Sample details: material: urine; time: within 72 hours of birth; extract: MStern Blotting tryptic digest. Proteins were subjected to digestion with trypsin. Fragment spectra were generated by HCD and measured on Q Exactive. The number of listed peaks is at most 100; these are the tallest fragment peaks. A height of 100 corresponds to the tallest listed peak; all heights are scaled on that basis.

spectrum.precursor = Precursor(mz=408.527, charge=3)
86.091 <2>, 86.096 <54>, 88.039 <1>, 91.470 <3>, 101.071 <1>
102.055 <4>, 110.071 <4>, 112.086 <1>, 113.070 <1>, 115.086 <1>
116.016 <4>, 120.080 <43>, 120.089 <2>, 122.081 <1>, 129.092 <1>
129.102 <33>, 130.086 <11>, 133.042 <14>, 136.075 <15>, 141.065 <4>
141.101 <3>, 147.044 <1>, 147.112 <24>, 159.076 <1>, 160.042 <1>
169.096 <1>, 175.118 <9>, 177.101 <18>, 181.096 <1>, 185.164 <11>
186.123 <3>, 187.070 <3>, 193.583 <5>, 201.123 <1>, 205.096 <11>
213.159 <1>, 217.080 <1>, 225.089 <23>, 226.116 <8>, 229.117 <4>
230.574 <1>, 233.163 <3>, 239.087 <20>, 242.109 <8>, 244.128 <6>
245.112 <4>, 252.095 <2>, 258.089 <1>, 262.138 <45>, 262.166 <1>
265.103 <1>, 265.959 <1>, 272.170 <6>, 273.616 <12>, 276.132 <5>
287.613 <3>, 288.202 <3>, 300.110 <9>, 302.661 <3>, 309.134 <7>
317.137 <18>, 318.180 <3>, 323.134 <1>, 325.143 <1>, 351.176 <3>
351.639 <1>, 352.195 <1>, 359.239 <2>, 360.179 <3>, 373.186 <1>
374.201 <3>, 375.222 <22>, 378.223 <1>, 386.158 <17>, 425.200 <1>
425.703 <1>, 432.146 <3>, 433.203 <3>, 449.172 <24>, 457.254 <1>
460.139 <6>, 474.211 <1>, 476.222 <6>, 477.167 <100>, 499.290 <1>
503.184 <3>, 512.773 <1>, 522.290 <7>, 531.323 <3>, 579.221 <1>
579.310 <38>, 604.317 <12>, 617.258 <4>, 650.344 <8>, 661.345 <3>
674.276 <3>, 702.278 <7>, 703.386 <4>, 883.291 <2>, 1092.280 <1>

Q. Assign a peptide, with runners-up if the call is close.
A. C(cam)RC(cam)PAGFIDK (99%)

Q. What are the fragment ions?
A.
- 477.167: b3
- 86.096: imm(L/I)
- 262.138: y2
- 120.080: imm(F)
- 579.310: y5
- 129.102: y1-18
- 147.112: y1
- 449.172: a3
- 375.222: y3
- 239.087: b3^2
- 177.101: internal GF-28
- 317.137: b2
- 133.042: a1
- 205.096: internal GF
- 130.086: y1-17
- 300.110: b2-17
- 650.344: y6
- 226.116: internal PAG
- 702.278: b6
- 522.290: y4
- 244.128: y2-18
- 460.139: b3-17
- 276.132: internal AGF
- 229.117: internal ID
- 245.112: y2-17
- 287.613: b4^2
- 374.201: y7^2
- 433.203: internal GFID
- 141.101: internal PA-28
- 318.180: internal GFI
- 201.123: internal ID-28
- 230.574: b3-17^2
- 169.096: internal PA
- 373.186: internal PAGF
- 258.089: internal C(cam)P
- 323.134: b5^2
- 112.086: imm(R-17)
- 88.039: imm(D)
- 351.639: b6^2

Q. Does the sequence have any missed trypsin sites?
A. 1 skipped, after R2.

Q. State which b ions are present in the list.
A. b2, b3, b4, b5 and b6.

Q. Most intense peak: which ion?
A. At m/z 477.167: b3, corresponding to the first 3 residues (CRC), charge 1+.